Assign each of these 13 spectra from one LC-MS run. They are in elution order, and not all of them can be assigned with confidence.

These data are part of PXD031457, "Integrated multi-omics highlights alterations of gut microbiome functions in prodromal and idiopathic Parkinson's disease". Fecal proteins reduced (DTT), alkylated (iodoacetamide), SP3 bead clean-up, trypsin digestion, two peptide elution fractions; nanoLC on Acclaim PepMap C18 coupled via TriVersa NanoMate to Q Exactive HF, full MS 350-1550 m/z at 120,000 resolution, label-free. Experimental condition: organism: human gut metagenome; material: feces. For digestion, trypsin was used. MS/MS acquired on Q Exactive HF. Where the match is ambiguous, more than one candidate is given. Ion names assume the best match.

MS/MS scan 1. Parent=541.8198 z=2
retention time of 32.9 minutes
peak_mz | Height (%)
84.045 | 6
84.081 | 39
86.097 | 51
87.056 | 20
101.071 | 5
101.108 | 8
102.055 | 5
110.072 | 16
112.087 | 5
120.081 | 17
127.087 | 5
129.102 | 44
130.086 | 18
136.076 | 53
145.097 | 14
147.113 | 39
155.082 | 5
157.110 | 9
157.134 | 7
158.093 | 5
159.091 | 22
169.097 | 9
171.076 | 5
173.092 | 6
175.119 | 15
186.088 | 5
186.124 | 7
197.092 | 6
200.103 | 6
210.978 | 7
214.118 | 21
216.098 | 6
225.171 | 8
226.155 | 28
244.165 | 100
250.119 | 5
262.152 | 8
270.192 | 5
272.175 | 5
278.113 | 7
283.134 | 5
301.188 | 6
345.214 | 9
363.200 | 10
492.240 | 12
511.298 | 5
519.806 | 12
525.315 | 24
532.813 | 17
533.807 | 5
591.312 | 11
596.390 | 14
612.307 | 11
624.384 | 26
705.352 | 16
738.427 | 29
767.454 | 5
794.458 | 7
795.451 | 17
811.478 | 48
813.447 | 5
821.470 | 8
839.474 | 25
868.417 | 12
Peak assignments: -
Possible peptides: unassigned

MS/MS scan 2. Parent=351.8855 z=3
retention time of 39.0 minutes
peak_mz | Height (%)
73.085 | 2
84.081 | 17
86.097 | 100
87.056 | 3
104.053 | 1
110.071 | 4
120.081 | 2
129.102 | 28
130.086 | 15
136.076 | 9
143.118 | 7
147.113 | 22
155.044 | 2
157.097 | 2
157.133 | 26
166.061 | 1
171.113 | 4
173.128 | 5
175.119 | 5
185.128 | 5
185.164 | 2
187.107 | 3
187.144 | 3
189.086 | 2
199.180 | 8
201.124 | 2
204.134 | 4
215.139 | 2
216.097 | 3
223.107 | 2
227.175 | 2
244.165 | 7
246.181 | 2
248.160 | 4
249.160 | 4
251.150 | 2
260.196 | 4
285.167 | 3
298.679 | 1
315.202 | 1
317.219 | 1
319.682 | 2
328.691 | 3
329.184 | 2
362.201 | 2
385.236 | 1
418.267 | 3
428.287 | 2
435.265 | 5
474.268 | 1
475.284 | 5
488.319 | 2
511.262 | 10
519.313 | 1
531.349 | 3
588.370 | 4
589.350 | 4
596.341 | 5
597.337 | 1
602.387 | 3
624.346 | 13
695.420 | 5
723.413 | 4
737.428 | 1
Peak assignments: -
Possible peptides: unidentified

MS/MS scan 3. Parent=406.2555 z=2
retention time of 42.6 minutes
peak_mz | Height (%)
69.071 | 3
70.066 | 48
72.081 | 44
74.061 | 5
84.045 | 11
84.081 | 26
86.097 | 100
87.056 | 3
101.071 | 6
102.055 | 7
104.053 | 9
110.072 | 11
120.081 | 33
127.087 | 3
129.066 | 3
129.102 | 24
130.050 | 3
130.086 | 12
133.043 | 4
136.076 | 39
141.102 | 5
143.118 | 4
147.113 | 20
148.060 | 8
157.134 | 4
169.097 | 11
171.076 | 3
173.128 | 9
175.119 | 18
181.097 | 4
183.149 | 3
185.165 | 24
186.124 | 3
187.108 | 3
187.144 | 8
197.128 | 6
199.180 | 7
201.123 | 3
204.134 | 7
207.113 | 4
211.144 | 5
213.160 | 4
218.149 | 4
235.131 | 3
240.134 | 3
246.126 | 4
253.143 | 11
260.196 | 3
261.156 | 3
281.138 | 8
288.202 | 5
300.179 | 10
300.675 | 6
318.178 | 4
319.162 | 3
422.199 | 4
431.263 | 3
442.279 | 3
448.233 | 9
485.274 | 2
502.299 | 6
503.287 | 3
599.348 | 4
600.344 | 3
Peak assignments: 147.113 = y1; 204.134 = y2; 318.178 = y3; 431.263 = y4; 502.299 = y5; 599.348 = y6; 300.179 = y6++; 213.160 = b2; 129.102 = y1-H2O; 130.086 = y1-NH3; 186.124 = y2-H2O; 187.108 = y2-NH3; 485.274 = y5-NH3; 185.165 = a2; 141.102 = PA-CO internal; 169.097 = PA internal; 183.149 = LP-CO internal; 211.144 = LP internal; 70.066 = imm P; 72.081 = imm V; 84.081 = imm K-NH3; 86.097 = imm L/I; 87.056 = imm N
Possible peptides:
1. VLPALNGK [probable, 90%]
Calculated mass: 810.4963 Da | Error: +0.1 ppm

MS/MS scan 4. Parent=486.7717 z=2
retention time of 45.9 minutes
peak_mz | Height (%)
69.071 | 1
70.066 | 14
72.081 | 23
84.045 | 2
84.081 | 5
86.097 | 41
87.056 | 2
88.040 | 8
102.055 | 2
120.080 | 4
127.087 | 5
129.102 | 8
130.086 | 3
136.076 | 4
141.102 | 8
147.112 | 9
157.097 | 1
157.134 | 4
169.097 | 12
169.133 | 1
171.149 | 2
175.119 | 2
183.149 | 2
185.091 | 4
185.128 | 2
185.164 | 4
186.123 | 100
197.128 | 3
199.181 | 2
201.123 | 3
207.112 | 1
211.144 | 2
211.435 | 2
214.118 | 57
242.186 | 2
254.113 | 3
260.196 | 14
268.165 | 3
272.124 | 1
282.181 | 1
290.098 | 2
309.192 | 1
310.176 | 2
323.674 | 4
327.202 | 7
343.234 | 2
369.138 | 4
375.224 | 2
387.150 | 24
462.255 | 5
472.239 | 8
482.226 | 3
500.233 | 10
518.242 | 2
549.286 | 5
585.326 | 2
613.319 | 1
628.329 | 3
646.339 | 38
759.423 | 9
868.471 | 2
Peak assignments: 147.112 = y1; 260.196 = y2; 375.224 = y3; 462.255 = y4; 549.286 = y5; 646.339 = y6; 323.674 = y6++; 759.423 = y7; 214.118 = b2; 327.202 = b3; 129.102 = y1-H2O; 130.086 = y1-NH3; 242.186 = y2-H2O; 628.329 = y6-H2O; 309.192 = b3-H2O; 310.176 = b3-NH3; 87.056 = a1; 186.123 = a2; 157.097 = PS-CO internal; 183.149 = IP-CO internal; 185.091 = PS internal; 211.144 = IP internal; 254.113 = PSS-H2O internal; 272.124 = PSS internal; 290.098 = SSD internal; 387.150 = PSSD internal; 500.233 = PSSDL internal; 70.066 = imm P; 72.081 = imm V; 84.081 = imm K-NH3; 86.097 = imm L/I; 88.040 = imm D
Possible peptides:
1. NVIPSSDLK [confident, 99%]
Calculated mass: 971.5288 Da | Error: +0.1 ppm

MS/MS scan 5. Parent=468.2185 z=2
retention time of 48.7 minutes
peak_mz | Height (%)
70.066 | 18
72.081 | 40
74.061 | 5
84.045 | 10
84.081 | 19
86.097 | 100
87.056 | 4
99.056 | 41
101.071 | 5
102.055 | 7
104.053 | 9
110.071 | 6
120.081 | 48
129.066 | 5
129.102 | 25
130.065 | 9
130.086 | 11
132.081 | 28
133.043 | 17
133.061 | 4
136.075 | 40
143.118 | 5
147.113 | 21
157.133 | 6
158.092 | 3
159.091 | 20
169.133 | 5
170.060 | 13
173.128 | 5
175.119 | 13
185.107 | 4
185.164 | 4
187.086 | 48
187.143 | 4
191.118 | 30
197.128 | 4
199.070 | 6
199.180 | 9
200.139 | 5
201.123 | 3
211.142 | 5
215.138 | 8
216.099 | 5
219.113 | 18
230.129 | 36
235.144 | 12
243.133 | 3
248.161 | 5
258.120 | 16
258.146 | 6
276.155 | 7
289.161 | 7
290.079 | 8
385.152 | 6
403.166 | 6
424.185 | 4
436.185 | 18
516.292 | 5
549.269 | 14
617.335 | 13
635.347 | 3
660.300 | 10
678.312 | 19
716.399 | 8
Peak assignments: 147.113 = y1; 276.155 = y2; 436.185 = y3; 549.269 = y4; 678.312 = y5; 258.120 = b2; 129.102 = y1-H2O; 130.086 = y1-NH3; 258.146 = y2-H2O; 660.300 = y5-H2O; 424.185 = y6-NH3++; 230.129 = a2; 385.152 = EIC[Carbamidomethyl]-H2O internal; 403.166 = EIC[Carbamidomethyl] internal; 84.045 = imm E-H2O; 84.081 = imm K-NH3; 86.097 = imm L/I; 102.055 = imm E; 133.043 = imm C(cam); 159.091 = imm W
Possible peptides:
1. AWEIC[Carbamidomethyl]EK [possible, 45%]
2. AWELC[Carbamidomethyl]EK [possible, 45%]
I/L variants: identical fragment masses.

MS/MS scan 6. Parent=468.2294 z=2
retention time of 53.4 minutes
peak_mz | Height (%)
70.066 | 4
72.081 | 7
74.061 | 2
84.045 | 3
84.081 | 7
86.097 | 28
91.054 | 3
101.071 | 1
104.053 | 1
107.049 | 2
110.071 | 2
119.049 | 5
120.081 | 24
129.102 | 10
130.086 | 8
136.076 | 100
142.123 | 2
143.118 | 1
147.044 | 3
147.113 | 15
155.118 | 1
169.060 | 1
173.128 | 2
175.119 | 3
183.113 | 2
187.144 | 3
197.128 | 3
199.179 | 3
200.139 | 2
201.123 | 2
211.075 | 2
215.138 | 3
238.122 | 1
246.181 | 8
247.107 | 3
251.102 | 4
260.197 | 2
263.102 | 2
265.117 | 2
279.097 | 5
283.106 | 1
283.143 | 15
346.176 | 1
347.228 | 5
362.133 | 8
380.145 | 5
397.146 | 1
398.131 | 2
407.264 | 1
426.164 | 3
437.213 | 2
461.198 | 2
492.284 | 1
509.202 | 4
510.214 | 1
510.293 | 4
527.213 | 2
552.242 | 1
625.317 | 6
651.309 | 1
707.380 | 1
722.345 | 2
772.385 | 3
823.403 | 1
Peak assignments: 147.113 = y1; 246.181 = y2; 347.228 = y3; 510.293 = y4; 625.317 = y5; 772.385 = y6; 426.164 = b3; 129.102 = y1-H2O; 130.086 = y1-NH3; 492.284 = y4-H2O; 283.143 = a2; 173.128 = TV-CO internal; 183.113 = TV-H2O internal; 201.123 = TV internal; 247.107 = YT-H2O internal; 251.102 = DY-CO internal; 263.102 = FD internal; 265.117 = YT internal; 279.097 = DY internal; 362.133 = DYT-H2O internal; 380.145 = DYT internal; 527.213 = FDYT internal; 72.081 = imm V; 74.061 = imm T; 84.081 = imm K-NH3; 120.081 = imm F; 136.076 = imm Y
Possible peptides:
1. YFDYTVK [probable, 95%]
Calculated mass: 934.4436 Da | Error: +0.7 ppm

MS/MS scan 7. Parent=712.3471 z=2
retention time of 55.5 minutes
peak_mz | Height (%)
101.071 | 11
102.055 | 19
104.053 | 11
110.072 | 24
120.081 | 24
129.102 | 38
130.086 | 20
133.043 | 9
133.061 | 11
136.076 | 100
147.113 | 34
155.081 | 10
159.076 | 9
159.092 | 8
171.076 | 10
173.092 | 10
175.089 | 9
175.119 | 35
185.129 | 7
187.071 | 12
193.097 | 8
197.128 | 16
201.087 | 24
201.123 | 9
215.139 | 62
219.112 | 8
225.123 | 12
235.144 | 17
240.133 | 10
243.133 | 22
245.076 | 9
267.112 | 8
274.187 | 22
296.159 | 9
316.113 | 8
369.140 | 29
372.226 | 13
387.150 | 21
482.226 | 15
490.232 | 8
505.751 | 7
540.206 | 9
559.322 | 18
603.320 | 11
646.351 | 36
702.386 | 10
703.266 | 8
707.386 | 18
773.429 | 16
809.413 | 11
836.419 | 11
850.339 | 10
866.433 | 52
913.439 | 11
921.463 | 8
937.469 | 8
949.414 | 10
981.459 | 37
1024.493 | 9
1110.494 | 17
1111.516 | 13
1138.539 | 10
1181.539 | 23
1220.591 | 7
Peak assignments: 175.119 = y1; 707.386 = y6; 836.419 = y7; 937.469 = y8; 1024.493 = y9; 1138.539 = y10; 187.071 = b2; 603.320 = y5-NH3; 1220.591 = y11-NH3; 102.055 = a1; 159.076 = a2; 101.071 = imm Q; 120.081 = imm F
Possible peptides:
1. EGVNSTESGLQFR [probable, 85%]
Calculated mass: 1422.6739 Da | Error: +4.0 ppm

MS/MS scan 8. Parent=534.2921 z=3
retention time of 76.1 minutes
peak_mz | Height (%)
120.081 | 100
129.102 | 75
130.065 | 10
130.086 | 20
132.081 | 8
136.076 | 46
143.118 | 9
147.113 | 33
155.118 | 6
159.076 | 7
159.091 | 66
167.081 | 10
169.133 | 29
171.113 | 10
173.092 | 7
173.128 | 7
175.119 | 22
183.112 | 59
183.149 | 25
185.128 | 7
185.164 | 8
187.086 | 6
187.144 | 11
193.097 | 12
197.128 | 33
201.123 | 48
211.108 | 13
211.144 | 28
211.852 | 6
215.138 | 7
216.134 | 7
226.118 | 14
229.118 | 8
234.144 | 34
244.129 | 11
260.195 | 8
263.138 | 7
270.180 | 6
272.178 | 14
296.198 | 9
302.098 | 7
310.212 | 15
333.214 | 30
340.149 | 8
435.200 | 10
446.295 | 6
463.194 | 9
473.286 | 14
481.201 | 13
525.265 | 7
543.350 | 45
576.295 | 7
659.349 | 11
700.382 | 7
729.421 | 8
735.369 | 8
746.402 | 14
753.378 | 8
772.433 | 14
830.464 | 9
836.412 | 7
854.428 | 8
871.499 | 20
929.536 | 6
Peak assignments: 147.113 = y1; 234.144 = y2; 333.214 = y3; 446.295 = y4; 543.350 = y5; 272.178 = y5++; 729.421 = y6; 830.464 = y7; 929.536 = y8; 229.118 = b2; 129.102 = y1-H2O; 130.086 = y1-NH3; 216.134 = y2-H2O; 215.138 = y4-NH3++; 211.108 = b2-H2O; 340.149 = b3-H2O; 753.378 = b7-H2O; 854.428 = b8-H2O; 201.123 = a2; 310.212 = PIV internal; 159.091 = imm W
Possible peptides:
1. EVEADKVTWPIVSK [confident, 99%]
Calculated mass: 1599.8508 Da | Error: +2.3 ppm

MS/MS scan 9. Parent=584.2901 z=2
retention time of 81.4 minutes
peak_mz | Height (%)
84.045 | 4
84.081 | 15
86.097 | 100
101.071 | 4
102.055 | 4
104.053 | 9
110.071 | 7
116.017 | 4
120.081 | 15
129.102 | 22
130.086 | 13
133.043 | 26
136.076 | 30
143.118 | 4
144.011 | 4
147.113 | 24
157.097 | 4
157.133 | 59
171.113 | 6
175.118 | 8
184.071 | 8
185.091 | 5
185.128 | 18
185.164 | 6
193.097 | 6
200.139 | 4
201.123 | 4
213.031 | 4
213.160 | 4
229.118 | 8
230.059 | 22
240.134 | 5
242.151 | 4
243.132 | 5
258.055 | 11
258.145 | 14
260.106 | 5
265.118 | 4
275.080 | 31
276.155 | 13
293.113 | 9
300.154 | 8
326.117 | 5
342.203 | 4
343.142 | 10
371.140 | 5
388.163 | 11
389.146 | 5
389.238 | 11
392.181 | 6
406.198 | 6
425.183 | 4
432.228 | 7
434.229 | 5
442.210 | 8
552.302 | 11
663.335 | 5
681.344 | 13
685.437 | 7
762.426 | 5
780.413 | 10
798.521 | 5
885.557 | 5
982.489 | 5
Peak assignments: 147.113 = y1; 276.155 = y2; 389.238 = y3; 552.302 = y4; 681.344 = y5; 780.413 = y6; 275.080 = b2; 388.163 = b3; 129.102 = y1-H2O; 130.086 = y1-NH3; 258.145 = y2-H2O; 663.335 = y5-H2O; 258.055 = b2-NH3; 371.140 = b3-NH3; 133.043 = a1; 185.164 = LV-CO internal; 201.123 = VE-CO internal; 213.160 = LV internal; 229.118 = VE internal; 243.132 = LE internal; 265.118 = EY-CO internal; 293.113 = EY internal; 342.203 = LVE internal; 392.181 = VEY internal; 406.198 = EYL internal; 84.045 = imm E-H2O; 84.081 = imm K-NH3; 86.097 = imm L/I; 102.055 = imm E; 136.076 = imm Y
Possible peptides:
1. C[Carbamidomethyl]NLVEYLEK [confident, 98%]
Calculated mass: 1166.5642 Da | Error: +1.3 ppm

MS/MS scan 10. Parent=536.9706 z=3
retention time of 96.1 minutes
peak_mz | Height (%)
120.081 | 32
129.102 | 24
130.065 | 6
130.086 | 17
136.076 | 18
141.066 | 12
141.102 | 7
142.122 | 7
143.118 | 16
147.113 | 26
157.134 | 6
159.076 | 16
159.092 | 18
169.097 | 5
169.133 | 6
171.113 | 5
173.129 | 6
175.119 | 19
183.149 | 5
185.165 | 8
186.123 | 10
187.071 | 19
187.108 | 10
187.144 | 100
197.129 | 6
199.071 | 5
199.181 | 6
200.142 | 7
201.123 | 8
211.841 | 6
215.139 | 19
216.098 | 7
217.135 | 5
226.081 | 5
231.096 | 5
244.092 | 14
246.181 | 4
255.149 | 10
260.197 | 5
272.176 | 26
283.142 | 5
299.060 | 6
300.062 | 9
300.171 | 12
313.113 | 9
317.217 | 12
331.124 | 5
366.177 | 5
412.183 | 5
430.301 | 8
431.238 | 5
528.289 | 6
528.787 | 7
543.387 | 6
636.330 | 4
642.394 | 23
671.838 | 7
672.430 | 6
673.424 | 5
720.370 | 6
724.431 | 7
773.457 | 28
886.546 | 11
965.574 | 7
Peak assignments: 147.113 = y1; 246.181 = y2; 724.431 = y6; 965.574 = y8; 215.139 = b2; 129.102 = y1-H2O; 130.086 = y1-NH3; 197.129 = b2-H2O; 187.144 = a2; 313.113 = NES-H2O internal; 331.124 = NES internal; 366.177 = HLD internal
Possible peptides:
1. TINESVLQHLDLVK [probable, 85%]
Calculated mass: 1607.8883 Da | Error: +1.1 ppm

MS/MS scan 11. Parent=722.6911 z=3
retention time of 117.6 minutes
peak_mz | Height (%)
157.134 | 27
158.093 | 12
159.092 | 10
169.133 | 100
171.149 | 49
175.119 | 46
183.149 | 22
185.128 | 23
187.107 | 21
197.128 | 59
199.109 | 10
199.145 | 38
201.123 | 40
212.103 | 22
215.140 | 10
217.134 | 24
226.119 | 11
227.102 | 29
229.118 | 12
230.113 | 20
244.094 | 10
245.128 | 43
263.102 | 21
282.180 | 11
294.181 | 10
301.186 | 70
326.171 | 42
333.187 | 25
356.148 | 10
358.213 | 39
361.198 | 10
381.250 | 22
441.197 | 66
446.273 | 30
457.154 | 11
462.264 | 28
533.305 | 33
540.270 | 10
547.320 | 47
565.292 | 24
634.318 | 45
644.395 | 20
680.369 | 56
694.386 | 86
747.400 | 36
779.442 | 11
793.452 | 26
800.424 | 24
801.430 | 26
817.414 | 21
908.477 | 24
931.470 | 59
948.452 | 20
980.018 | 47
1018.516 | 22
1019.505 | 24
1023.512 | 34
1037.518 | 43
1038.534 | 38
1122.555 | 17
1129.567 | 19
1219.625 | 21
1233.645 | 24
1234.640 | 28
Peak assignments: 301.186 = y3; 1129.567 = y11; 565.292 = y11++; 199.145 = b2; 187.107 = y2-NH3; 171.149 = a2
Possible peptides:
1. VVFDSNLFDPPVADAFMPGK [unlikely, 35%]

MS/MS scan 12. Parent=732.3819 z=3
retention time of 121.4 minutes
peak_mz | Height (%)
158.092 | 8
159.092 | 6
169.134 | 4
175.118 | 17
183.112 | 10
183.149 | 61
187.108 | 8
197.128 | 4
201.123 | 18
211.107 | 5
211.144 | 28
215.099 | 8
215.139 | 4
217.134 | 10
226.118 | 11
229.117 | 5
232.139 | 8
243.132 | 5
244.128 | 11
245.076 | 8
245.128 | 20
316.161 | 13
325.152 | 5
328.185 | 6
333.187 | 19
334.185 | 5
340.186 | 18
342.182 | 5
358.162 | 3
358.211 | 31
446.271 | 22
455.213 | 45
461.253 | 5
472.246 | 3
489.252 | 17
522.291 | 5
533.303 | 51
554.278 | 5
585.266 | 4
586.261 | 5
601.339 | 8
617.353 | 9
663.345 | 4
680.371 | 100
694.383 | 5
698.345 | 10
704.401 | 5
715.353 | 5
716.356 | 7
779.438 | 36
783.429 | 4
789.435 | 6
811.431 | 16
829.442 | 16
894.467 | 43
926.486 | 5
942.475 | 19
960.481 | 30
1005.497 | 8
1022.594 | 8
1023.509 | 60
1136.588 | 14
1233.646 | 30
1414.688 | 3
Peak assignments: 175.118 = y1; 617.353 = y5; 926.486 = y17++; 245.076 = b2; 554.278 = b5; 698.345 = b7; 811.431 = b8; 158.092 = y1-NH3; 358.211 = y3-NH3; 244.128 = y4-NH3++
Possible peptides:
1. EDVIPSGIPQAEDRALESLR [unlikely, 30%]

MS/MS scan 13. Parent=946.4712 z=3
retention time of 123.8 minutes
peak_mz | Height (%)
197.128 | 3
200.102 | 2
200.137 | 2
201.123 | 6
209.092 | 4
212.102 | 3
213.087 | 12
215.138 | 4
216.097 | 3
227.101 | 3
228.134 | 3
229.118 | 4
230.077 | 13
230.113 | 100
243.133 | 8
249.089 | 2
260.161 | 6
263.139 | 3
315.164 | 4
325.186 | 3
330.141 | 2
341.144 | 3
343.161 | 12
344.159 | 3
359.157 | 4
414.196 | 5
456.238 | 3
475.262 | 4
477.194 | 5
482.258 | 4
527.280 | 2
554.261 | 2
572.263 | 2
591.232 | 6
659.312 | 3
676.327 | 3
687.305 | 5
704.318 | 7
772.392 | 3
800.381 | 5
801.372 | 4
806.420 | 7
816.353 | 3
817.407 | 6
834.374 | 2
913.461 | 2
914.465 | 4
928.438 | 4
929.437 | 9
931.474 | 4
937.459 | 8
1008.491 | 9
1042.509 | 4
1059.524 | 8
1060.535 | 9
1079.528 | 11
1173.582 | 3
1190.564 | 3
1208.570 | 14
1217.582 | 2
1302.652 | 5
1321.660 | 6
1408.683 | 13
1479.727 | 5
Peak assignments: 475.262 = y5; 806.420 = y8; 937.459 = y9; 1008.491 = y10; 1079.528 = y11; 1208.570 = y12; 1321.660 = y13; 1408.683 = y14; 1479.727 = y15; 1173.582 = b10; 1217.582 = b23++; 1190.564 = y12-H2O; 1042.509 = b9-H2O; 212.102 = AAS-H2O internal; 230.113 = AAS internal; 343.161 = DLN internal; 414.196 = DLNA internal
Possible peptides:
1. KIAEM[Oxidation]KMPDLNAASLEAAMSMIAGTAR [possible, 50%]
2. KIAEMKM[Oxidation]PDLNAASLEAAMSMIAGTAR [possible, 40%]
The site of the modification is ambiguous.